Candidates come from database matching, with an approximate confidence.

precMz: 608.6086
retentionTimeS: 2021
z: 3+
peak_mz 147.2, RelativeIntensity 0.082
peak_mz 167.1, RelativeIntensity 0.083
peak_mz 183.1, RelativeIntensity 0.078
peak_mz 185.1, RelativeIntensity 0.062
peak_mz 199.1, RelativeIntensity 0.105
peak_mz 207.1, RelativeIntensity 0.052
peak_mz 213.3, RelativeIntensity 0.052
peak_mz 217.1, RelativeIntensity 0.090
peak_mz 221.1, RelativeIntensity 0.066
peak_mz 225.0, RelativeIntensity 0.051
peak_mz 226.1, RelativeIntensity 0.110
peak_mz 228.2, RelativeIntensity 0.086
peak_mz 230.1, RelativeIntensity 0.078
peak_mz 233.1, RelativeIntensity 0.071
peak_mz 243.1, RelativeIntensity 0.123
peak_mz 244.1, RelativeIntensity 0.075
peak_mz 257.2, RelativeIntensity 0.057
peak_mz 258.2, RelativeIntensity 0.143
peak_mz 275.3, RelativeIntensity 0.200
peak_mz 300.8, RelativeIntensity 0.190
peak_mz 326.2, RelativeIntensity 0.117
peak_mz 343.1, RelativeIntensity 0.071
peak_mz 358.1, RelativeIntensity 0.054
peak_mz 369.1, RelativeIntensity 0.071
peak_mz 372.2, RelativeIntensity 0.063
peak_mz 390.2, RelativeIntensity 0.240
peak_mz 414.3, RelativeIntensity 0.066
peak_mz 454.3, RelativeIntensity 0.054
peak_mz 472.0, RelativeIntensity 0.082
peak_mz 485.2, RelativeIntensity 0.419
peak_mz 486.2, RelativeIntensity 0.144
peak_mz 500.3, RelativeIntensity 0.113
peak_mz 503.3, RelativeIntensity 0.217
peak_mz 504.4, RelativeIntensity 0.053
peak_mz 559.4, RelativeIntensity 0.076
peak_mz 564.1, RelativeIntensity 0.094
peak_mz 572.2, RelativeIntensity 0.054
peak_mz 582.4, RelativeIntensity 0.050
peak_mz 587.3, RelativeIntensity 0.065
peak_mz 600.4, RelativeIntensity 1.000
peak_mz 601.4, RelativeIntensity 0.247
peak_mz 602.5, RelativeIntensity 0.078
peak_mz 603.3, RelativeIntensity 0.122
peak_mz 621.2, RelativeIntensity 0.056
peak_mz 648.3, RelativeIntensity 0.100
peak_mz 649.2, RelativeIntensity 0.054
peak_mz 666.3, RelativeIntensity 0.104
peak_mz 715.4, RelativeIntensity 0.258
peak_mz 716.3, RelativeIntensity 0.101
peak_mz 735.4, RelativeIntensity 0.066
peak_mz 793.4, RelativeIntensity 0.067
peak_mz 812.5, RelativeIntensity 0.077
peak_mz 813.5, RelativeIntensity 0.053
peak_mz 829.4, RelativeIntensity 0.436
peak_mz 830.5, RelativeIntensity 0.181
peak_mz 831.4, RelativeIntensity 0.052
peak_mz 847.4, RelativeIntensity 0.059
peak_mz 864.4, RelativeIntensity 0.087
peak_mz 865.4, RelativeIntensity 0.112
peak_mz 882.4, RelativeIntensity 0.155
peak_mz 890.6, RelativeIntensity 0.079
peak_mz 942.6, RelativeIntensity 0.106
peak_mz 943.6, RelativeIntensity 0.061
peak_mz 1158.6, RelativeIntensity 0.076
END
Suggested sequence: EMGNAYSELNDPIDQK (prob. 0.99)
Modified residues: none; Molecular formula: C76H118N20O30S; Theoretical neutral mass: 1822.8043 Da; Mass error: -0.2 ppm; Share of listed intensity explained: 65%; Protein match: Lysine--tRNA ligase (lysS, B8I5W4); Protein's organism: Ruminiclostridium cellulolyticum; Observed mass: 1822.804 Da; Order not shown by the fragments: E1-Y6, S7-E8
Explained peaks: 147.2 y1; 275.3 y2; 390.2 y3; 503.3 y4; 600.4 y5; 300.8 y5^2; 715.4 y6; 829.4 y7; 942.6 y8; 472.0 y8^2; 1158.6 y10; 666.3 b6; 882.4 b8; 257.2 y2-H2O; 258.2 y2-NH3; 372.2 y3-H2O; 582.4 y5-H2O; 812.5 y7-NH3; 243.1 b2-H2O; 414.3 b4-H2O; 485.2 b5-H2O; 648.3 b6-H2O; 735.4 b7-H2O; 233.1 a2; 504.4 y4 iso1; 601.4 y5 iso1; 716.3 y6 iso1; 830.5 y7 iso1; 943.6 y8 iso1

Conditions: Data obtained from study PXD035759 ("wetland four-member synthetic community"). Recorded for this sample: organism: Ruminiclostridium cellulolyticum + Desulfovibrio vulgaris + Methanospirillum hungatei + Methanosaeta concilii; strain: H10 + Hildenborough + JF-1 + GP6; material: cells (quad-culture cell pellet); medium: modified VM medium with 10 g/L cellulose. Peptides were produced with trypsin as the protease. Spectra were recorded on LTQ Orbitrap Elite using HCD fragmentation. MS2 resolution: low (0.5 m/z tolerance).